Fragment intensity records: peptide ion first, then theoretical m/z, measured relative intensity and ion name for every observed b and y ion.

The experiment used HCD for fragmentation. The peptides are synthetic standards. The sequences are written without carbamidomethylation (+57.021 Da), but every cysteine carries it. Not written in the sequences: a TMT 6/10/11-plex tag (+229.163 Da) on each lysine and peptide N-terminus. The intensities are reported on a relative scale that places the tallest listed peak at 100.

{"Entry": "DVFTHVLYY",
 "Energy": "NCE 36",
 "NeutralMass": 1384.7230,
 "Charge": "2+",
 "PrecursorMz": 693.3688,
 "peakList": [[182.081, 1, "y1"], [345.145, 6, "y2"], [345.197, 5, "b1"], [415.224, 100, "b5 2+"], [444.266, 8, "b2"], [464.758, 25, "b6 2+"], [521.300, 5, "b7 2+"], [591.334, 23, "b3"], [692.382, 99, "b4"], [829.441, 19, "b5"], [928.509, 3, "b6"]]}

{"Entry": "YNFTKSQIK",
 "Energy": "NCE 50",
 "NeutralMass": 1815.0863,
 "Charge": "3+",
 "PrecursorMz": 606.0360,
 "peakList": [[376.276, 90, "y1"], [393.234, 85, "b1"], [489.360, 37, "y2"], [507.276, 100, "b2"], [556.829, 5, "b5 2+"], [617.418, 10, "y3"], [654.345, 41, "b3"], [664.374, 2, "b7 2+"], [704.450, 33, "y4"], [755.393, 26, "b4"]]}

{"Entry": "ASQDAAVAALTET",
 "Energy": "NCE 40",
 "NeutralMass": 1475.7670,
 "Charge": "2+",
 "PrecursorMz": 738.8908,
 "peakList": [[120.066, 2, "y1"], [301.207, 5, "b1"], [388.239, 4, "b2"], [516.298, 4, "b3"], [631.325, 36, "b4"], [702.362, 35, "b5"], [773.399, 100, "b6"], [872.468, 21, "b7"], [943.505, 17, "b8"], [1014.542, 8, "b9"]]}

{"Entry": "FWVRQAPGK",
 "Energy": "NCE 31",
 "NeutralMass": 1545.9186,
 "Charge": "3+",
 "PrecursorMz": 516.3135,
 "peakList": [[265.679, 38, "y3 2+"], [301.197, 2, "y4 2+"], [376.276, 8, "y1"], [377.239, 12, "b1"], [409.747, 48, "b4 2+"], [433.297, 16, "y2"], [443.277, 5, "y6 2+"], [473.777, 15, "b5 2+"], [492.811, 5, "y7 2+"], [509.295, 21, "b6 2+"], [530.350, 100, "y3"], [557.822, 1, "b7 2+"], [563.318, 18, "b2"], [585.851, 20, "y8 2+"], [601.387, 22, "y4"], [662.386, 25, "b3"], [729.446, 19, "y5"], [818.487, 5, "b4"], [1017.583, 4, "b6"]]}

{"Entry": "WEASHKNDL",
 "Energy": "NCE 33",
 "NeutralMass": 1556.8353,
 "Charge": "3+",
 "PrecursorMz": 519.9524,
 "peakList": [[132.102, 7, "y1"], [247.129, 7, "y2"], [420.714, 40, "b5 2+"], [428.248, 47, "y5 2+"], [471.764, 13, "y6 2+"], [507.283, 13, "y7 2+"], [545.292, 47, "b2"], [599.343, 53, "b6 2+"], [616.329, 47, "b3"], [656.364, 7, "b7 2+"], [703.361, 100, "b4"], [718.430, 67, "y4"], [840.420, 7, "b5"], [855.489, 13, "y5"]]}

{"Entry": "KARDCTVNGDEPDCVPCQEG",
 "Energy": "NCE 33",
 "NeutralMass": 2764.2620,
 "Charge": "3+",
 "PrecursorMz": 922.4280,
 "peakList": [[333.140, 17, "y3"], [465.300, 7, "b4 2+"], [493.171, 11, "y4"], [587.428, 2, "b1"], [590.224, 100, "y5"], [689.292, 3, "y6"], [702.395, 7, "b8 2+"], [730.906, 2, "b9 2+"], [788.419, 95, "b10 2+"], [852.941, 61, "b11 2+"], [929.593, 7, "b4"], [958.980, 80, "b13 2+"], [1038.996, 71, "b14 2+"], [1061.403, 3, "y9"], [1088.530, 61, "b15 2+"], [1281.101, 2, "b18 2+"], [1575.831, 3, "b10"]]}

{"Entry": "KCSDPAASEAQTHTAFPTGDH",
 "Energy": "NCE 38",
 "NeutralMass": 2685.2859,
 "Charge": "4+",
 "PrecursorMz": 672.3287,
 "peakList": [[156.077, 48, "y1"], [271.104, 8, "y2"], [294.218, 2, "b1 2+"], [328.125, 10, "y3"], [374.233, 1, "b2 2+"], [417.749, 2, "b3 2+"], [429.173, 4, "y4"], [475.263, 100, "b4 2+"], [491.723, 2, "y9 2+"], [523.789, 4, "b5 2+"], [526.226, 28, "y5"], [559.307, 13, "b6 2+"], [587.428, 1, "b1"], [594.826, 15, "b7 2+"], [614.645, 3, "b13 3+"], [638.342, 11, "b8 2+"], [648.328, 6, "b14 3+"], [672.007, 4, "b15 3+"], [673.294, 6, "y6"], [702.863, 22, "b9 2+"], [721.030, 1, "b16 3+"], [738.382, 14, "b10 2+"], [744.331, 4, "y7"], [802.411, 10, "b11 2+"], [844.413, 4, "b20 3+"], [845.379, 5, "y8"], [852.935, 5, "b12 2+"], [949.518, 5, "b4"], [982.438, 2, "y9"]]}

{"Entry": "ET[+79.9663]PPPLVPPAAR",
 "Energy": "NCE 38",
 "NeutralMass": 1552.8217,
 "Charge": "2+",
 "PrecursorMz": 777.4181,
 "peakList": [[175.119, 19, "y1"], [246.156, 2, "y2"], [359.213, 25, "b1"], [414.246, 8, "y4"], [459.282, 5, "y9 2+"], [507.808, 3, "y10 2+"], [511.299, 42, "y5"], [540.227, 12, "b2"], [610.367, 4, "y6"], [820.504, 9, "y8"], [917.557, 18, "y9"], [1014.609, 100, "y10"], [1043.538, 1, "b7"]]}

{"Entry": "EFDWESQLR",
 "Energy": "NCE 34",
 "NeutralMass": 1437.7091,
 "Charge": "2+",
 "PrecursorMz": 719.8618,
 "peakList": [[175.119, 65, "y1"], [288.203, 7, "y2"], [359.213, 46, "b1"], [416.262, 5, "y3"], [503.294, 43, "y4"], [506.281, 11, "b2"], [621.308, 100, "b3"], [632.336, 5, "y5"], [807.387, 18, "b4"], [818.416, 62, "y6"], [933.442, 6, "y7"], [936.430, 20, "b5"], [1023.462, 7, "b6"], [1080.511, 11, "y8"], [1151.521, 7, "b7"], [1264.605, 5, "b8"]]}

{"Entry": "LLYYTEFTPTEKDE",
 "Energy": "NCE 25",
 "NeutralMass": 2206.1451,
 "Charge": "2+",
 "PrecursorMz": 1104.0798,
 "peakList": [[343.254, 63, "b1"], [456.338, 87, "b2"], [619.402, 81, "b3"], [620.345, 29, "y3"], [749.388, 6, "y4"], [782.465, 55, "b4"], [850.436, 2, "y5"], [883.513, 26, "b5"], [932.956, 2, "y13 2+"], [947.488, 92, "y6"], [973.040, 31, "b12 2+"], [1012.555, 42, "b6"], [1030.553, 100, "b13 2+"], [1048.536, 46, "y7"], [1159.624, 30, "b7"], [1195.604, 28, "y8"], [1260.671, 44, "b8"], [1324.647, 13, "y9"], [1425.695, 14, "y10"], [1587.814, 2, "b11"], [1588.758, 9, "y11"], [1751.821, 3, "y12"]]}